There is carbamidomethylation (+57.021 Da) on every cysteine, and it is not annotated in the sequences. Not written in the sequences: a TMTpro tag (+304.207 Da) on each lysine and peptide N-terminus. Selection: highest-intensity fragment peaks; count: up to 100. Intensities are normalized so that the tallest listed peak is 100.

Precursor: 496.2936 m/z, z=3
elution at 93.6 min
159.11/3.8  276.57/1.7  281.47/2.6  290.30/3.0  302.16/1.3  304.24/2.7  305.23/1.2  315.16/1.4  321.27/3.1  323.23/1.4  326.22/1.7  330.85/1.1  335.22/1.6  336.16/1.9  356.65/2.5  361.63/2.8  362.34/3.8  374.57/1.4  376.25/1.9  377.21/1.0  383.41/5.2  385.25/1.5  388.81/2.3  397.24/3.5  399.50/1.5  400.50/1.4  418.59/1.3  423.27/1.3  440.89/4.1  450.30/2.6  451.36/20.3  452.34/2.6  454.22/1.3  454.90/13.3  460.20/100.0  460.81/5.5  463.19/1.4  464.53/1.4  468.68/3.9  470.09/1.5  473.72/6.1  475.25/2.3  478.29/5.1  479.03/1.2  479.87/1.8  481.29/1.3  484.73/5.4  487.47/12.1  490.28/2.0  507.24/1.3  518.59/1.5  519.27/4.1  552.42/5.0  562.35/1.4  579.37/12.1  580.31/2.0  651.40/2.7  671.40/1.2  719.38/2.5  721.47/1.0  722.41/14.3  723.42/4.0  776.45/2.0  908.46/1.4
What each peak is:
mz,ion
451.36,y1
722.41,b4
454.90,b5++
579.37,y2
383.41,y3++
723.42,b4 isotope
159.11,immonium W
290.30,y2++
361.63,b4++
651.40,b3
452.34,y1 isotope
580.31,y2 isotope
ID: AFQAWQK
Reliability: 98%
Chemical formula: C58[13C]14H109N13[15N]4O16
Calculated mass: 1485.8589 Da
Precursor mass error: +0.0 ppm
Explained intensity: 28%
Bond coverage: 4 of 6
Organism: Homo sapiens
Order not shown by the fragments: A1-Q3

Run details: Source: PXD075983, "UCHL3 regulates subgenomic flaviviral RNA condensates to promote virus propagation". This sample is of Homo sapiens origin. Sample details: strain: HEK293; material: streptavidin pulldown of cell lysate; extract: biotinylated proteins (BASU proximity labelling, streptavidin enrichment); mixed conditions: ZIKV sfRNA-BoxB or control RNA motif, Zika virus or mock infection. The protease here was trypsin. Instrument: Q Exactive HF; fragmentation: CID. Fragment tolerance: 0.5 m/z.